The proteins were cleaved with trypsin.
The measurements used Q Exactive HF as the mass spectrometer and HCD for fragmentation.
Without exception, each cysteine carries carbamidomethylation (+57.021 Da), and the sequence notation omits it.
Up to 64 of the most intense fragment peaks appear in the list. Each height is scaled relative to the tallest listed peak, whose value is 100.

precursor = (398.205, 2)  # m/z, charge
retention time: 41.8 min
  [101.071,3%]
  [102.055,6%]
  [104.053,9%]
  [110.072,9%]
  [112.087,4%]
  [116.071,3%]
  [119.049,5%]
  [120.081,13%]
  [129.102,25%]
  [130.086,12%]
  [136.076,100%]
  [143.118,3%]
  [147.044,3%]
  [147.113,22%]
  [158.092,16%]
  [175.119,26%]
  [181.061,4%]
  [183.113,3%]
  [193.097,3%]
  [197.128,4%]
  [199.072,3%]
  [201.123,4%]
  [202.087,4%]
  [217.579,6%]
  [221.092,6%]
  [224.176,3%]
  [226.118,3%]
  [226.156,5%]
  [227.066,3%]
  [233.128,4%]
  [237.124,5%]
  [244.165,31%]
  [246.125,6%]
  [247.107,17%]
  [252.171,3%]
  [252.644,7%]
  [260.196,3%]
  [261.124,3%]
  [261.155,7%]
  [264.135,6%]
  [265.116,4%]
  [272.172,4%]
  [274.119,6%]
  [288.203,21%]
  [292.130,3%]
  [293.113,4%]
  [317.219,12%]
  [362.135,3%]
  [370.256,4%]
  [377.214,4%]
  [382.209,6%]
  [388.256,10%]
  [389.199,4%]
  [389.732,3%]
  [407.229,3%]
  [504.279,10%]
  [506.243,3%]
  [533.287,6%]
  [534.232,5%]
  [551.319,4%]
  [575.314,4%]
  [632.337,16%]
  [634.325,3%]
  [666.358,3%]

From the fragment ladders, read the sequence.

Charge 2+ and m/z 398.205 put the neutral mass of the precursor at 794.395 Da.

The y series goes from the C-terminus, and its starting value is water plus a proton (19.018):
y1 175.119: +156.101 = R
y2 288.203: +113.084 = L/I
y4 504.279: +216.076 = possibly D + T, or E + S (order not shown)
y5 575.314: +71.035 = A
y6 632.337: +57.023 = G
Last y ion to MH+: 163.07 = Y

Reading the b ions from the N-terminus, with a proton (1.007) as the start:
b2 221.092: +220.085 = possibly G + Y (order not shown)
b3 292.130: +71.038 = A

Reading, N- to C-terminus: YGA<gap 216.076>LR (unresolved stretches are given as masses). L = Leu or Ile.

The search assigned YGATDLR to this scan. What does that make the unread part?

The gap of 216.076 is TD, calculated 216.075.
Total: 794.392 Da calculated, 794.395 Da from the precursor.

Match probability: 98%
Labelled peaks:
175.119 y1
288.203 y2
504.279 y4
252.644 y4^2
575.314 y5
632.337 y6
221.092 b2
292.130 b3
158.092 y1-17
274.119 b3-18
193.097 a2
264.135 a3
389.199 parent-18^2
112.087 imm. R-17
136.076 imm. Y